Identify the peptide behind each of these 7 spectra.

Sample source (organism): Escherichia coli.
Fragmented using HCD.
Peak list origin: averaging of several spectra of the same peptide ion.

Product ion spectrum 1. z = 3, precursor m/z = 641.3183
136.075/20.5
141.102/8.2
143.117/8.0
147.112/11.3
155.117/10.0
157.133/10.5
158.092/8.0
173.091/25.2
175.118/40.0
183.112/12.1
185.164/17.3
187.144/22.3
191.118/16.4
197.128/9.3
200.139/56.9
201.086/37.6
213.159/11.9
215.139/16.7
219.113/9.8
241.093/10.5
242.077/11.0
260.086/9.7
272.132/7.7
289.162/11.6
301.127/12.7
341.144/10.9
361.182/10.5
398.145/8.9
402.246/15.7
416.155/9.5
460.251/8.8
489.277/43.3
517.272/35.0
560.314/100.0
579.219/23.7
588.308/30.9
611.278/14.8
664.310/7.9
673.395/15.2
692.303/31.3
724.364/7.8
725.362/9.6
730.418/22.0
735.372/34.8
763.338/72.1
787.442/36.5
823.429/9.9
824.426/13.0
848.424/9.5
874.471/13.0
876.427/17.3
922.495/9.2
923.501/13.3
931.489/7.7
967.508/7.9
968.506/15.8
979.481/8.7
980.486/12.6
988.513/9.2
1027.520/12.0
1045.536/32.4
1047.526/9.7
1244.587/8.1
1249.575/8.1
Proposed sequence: HYDYIAIGGGSGGIASIN[Deamidated]R - 90%
Labelled peaks: immonium Y at 136.08, y1-NH3 at 158.09, y1 at 175.12, y2-H2O at 272.13, b2 at 301.13, b3-H2O at 398.15, b3 at 416.16, b4 at 579.22, a5 at 664.31, b5 at 692.30, b6 at 763.34, a7 at 848.42, b7 at 876.43

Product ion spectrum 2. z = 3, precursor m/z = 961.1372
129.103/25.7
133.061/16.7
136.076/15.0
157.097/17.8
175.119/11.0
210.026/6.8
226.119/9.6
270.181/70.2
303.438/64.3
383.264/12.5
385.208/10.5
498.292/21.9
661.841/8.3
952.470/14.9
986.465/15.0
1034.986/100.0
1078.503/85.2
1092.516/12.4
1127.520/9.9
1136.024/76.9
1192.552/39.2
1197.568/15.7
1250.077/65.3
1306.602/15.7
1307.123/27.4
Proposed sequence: GVLLDIDSPGGQAAGAFDC[Carbamidomethyl]ADMIYRLR - 90%
Labelled peaks: a2 at 129.10, immonium Y at 136.08, b2 at 157.10, y1 at 175.12, b3 at 270.18, b4 at 383.26, b5 at 498.29, y18 2+ at 986.47, y19 2+ at 1034.99, y20 2+ at 1078.50, y21-NH3 2+ at 1127.52, y21 2+ at 1136.02, y22 2+ at 1192.55, y9 at 1197.57, y23 2+ at 1250.08, y24 2+ at 1306.60, y24 2+ iso1 at 1307.12

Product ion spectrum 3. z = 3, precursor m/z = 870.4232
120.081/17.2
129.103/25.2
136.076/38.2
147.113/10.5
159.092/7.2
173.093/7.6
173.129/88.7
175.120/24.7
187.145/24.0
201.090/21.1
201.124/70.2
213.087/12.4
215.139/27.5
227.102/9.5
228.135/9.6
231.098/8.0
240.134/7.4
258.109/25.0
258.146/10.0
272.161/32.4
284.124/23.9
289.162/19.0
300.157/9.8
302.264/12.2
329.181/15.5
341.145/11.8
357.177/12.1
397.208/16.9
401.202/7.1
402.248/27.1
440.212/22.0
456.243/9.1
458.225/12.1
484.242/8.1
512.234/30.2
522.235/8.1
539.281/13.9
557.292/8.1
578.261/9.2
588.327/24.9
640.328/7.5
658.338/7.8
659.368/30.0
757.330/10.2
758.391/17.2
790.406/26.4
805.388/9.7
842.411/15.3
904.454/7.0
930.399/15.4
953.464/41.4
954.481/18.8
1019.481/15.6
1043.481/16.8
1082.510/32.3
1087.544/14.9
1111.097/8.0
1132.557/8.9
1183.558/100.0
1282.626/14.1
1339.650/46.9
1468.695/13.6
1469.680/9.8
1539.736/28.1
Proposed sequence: HVDVNYSDLYTGLIDVNLGDMQK - 90%
Labelled peaks: y1-H2O at 129.10, immonium Y at 136.08, y1 at 147.11, y2-NH3 at 258.15, b9 2+ at 522.24, y5 at 578.26, y7 at 805.39, y8 at 904.45, b8 at 930.40, y9 at 1019.48, b9 at 1043.48, y10 at 1132.56

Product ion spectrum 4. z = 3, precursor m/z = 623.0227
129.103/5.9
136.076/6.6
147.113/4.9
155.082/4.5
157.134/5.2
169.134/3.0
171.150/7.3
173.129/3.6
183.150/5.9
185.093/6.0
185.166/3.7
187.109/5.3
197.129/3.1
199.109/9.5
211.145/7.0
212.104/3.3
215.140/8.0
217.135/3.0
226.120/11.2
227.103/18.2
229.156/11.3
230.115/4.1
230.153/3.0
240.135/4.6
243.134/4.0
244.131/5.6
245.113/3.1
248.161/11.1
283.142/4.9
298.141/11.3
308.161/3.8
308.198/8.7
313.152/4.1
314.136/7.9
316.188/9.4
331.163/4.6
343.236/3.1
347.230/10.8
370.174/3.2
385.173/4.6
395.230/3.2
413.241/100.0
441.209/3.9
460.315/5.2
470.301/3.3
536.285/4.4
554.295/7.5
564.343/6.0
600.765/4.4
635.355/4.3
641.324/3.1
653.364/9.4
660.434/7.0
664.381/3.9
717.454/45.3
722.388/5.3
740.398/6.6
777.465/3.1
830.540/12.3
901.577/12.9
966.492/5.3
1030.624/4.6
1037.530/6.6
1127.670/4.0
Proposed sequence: GPQSALVSPEAIGSLIVTK - 99%
Labelled peaks: y1-H2O at 129.10, y1 at 147.11, b2 at 155.08, y2-H2O at 230.15, y2 at 248.16, b3 at 283.14, int PEA at 298.14, int PQS at 313.15, int SPE at 314.14, y3 at 347.23, b4 at 370.17, int SPEA at 385.17, b5 at 441.21, y4 at 460.32, b6-H2O at 536.29, b6 at 554.30, y11 2+ at 564.34, b7-H2O at 635.36, b7 at 653.36, y6 at 660.43, y7 at 717.45, b8-H2O at 722.39, b8 at 740.40, y8 at 830.54, y9 at 901.58, b10 at 966.49, y10 at 1030.62, b11 at 1037.53, y11 at 1127.67

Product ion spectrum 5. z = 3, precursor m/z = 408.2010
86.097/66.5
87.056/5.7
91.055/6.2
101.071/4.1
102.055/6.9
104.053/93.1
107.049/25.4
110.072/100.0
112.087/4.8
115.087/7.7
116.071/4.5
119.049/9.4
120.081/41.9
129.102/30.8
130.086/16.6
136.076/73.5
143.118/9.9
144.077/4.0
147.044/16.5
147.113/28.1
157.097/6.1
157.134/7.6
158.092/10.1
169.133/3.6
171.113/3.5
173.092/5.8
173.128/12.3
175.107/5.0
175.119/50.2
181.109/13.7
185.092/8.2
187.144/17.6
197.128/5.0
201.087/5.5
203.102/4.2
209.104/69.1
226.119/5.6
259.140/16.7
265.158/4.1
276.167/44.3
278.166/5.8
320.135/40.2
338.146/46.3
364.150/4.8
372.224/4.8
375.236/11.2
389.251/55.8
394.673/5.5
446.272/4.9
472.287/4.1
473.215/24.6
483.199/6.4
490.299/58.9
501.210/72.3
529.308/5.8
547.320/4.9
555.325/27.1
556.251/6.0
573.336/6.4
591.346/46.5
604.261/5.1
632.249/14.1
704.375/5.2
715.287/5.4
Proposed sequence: HAEYMTTLTR - 99%
Labelled peaks: immonium L/I at 86.10, immonium E at 102.06, immonium M at 104.05, immonium H at 110.07, immonium R-NH3 at 112.09, immonium Y at 136.08, y1-NH3 at 158.09, int AE-CO at 173.09, int TT-CO at 175.11, y1 at 175.12, a2 at 181.11, int TT-H2O at 185.09, int AE at 201.09, int TT at 203.10, b2 at 209.10, y2-NH3 at 259.14, y2 at 276.17, b3-H2O at 320.14, b3 at 338.15, int AEY at 364.15, y3-NH3 at 372.22, y3 at 389.25, y4-H2O at 472.29, a4 at 473.22, b4-H2O at 483.20, y4 at 490.30, b4 at 501.21, y5-H2O at 573.34, y5 at 591.35, a5 at 604.26, b5 at 632.25, y6-H2O at 704.38, b6-H2O at 715.29

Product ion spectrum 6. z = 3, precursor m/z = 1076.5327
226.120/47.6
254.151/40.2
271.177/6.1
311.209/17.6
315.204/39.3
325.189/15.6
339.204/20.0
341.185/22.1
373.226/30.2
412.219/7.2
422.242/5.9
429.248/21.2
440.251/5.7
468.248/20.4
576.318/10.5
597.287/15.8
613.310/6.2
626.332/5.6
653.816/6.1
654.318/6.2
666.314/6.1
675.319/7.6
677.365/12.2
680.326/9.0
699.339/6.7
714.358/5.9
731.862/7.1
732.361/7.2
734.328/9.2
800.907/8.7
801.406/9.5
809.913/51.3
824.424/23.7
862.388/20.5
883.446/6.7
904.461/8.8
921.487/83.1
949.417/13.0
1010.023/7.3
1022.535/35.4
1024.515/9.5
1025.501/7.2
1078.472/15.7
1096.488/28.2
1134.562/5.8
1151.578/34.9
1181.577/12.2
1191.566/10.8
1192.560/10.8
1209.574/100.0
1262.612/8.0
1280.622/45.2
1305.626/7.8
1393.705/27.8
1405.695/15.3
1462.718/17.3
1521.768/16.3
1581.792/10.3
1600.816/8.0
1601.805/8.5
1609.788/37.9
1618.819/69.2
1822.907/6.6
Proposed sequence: GQYFTHQSFLPVGFPGALEETPFTFNPAK - 99%
Labelled peaks: int PGA at 226.12, int PVG at 254.15, y3 at 315.20, int PGAL at 339.20, y4-NH3 at 412.22, y4 at 429.25, int PGALE at 468.25, y5 at 576.32, int PGALEE at 597.29, b11 2+ at 653.82, b11 2+ iso1 at 654.32, y6 at 677.37, b13 2+ at 731.86, b13 2+ iso1 at 732.36, b6 at 734.33, y15-H2O 2+ at 800.91, y15-NH3 2+ at 801.41, y15 2+ at 809.91, b7 at 862.39, y16 2+ at 883.45, y8-NH3 at 904.46, y8 at 921.49, b8 at 949.42, y19 2+ at 1010.02, y9 at 1022.54, b9-H2O at 1078.47, b9 at 1096.49, y10 at 1151.58, a10 at 1181.58, b10-H2O at 1191.57, b10-H2O iso1 at 1192.56, b10 at 1209.57, y11-H2O at 1262.61, y11 at 1280.62, y12 at 1393.71, b12 at 1405.70, b13 at 1462.72, y14 at 1521.77, a14 at 1581.79, y15-H2O at 1600.82, y15-NH3 at 1601.81, b14 at 1609.79, y15 at 1618.82, y17 at 1822.91

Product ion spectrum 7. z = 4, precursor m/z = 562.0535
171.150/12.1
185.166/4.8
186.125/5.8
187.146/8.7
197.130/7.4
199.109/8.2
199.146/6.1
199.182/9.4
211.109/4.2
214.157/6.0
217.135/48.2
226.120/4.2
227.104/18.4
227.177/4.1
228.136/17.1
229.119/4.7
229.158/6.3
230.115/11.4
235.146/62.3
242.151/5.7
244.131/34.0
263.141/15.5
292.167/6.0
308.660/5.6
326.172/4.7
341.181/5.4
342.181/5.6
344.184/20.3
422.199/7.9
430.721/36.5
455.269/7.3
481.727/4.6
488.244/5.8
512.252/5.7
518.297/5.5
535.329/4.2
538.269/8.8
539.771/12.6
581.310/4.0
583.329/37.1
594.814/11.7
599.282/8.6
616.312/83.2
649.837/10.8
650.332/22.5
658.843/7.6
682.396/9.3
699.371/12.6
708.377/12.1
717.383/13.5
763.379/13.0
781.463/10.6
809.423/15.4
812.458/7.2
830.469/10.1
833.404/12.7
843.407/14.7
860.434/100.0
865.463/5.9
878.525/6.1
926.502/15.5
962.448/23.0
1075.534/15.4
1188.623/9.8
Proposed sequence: GKTLSETIVQLIEDAENKEK - 99%
Labelled peaks: b2 at 186.13, b5-H2O 2+ at 235.15, int ETI-H2O at 326.17, int ETI at 344.18, y8 2+ at 481.73, y4 at 518.30, y9 2+ at 538.27, y10 2+ at 594.81, y11-H2O 2+ at 649.84, y11-NH3 2+ at 650.33, y11 2+ at 658.84, b7-H2O at 699.37, y12 2+ at 708.38, b7 at 717.38, b8-H2O at 812.46, b8 at 830.47, y7 at 833.40, y8 at 962.45, y9 at 1075.53, y10 at 1188.62